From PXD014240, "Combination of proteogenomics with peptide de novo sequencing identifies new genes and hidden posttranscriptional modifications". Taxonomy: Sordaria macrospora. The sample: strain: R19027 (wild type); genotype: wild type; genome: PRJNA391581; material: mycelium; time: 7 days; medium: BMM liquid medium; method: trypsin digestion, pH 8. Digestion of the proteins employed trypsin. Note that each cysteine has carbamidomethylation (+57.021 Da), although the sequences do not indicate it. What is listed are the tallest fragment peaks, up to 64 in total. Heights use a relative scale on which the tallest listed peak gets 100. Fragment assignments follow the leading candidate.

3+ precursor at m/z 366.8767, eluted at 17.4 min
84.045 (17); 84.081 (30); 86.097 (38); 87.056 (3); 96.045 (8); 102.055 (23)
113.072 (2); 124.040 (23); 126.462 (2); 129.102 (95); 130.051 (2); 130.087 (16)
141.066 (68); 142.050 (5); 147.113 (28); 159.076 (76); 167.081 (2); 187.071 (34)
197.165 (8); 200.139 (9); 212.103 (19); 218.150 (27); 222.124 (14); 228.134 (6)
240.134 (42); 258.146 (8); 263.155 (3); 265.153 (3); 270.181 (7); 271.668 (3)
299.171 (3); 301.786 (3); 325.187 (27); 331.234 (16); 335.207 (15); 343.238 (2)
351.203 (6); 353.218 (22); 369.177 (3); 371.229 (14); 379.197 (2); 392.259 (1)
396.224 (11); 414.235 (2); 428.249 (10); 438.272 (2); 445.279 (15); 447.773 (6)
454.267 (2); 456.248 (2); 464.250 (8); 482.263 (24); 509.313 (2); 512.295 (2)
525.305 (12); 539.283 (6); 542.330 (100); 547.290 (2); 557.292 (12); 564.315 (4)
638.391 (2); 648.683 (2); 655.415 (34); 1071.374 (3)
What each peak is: 84.05 imm. E-18, 84.08 imm. K-17, 86.10 imm. L/I, 87.06 imm. N, 102.06 imm. E, 129.10 y1-18, 130.09 y1-17, 147.11 y1, 159.08 a2, 187.07 b2, 200.14 y2-18, 212.10 internal PN, 218.15 y2, 228.13 internal NL, 240.13 internal EK-18, 258.15 internal EK, 263.16 y5-17^2, 271.67 y5^2, 299.17 internal NLA, 325.19 internal LPN, 331.23 y3, 353.22 internal EKL-18, 371.23 internal EKL, 392.26 y7^2, 396.22 internal PNLA, 428.25 y4-17, 438.27 internal LPNL, 445.28 y4, 447.77 y8-18^2, 512.30 y9-18^2, 525.31 y5-17, 539.28 b5-18, 542.33 y5, 557.29 b5, 638.39 y6-17, 655.42 y6
Potential peptides:
- GEEKLPNLAK (confidence 99%)
Modified residues: none
Theoretical neutral mass: 1097.6081 Da
Mass error: +0.2 ppm
Bonds covered: 8 of 9
Protein match: NmrA-like domain-containing protein (SMACR_07474, A0A8S8ZJ84)
Organism: Sordaria macrospora
Neutral mass: 1097.608 Da
Cleavage: one end was not made by the enzyme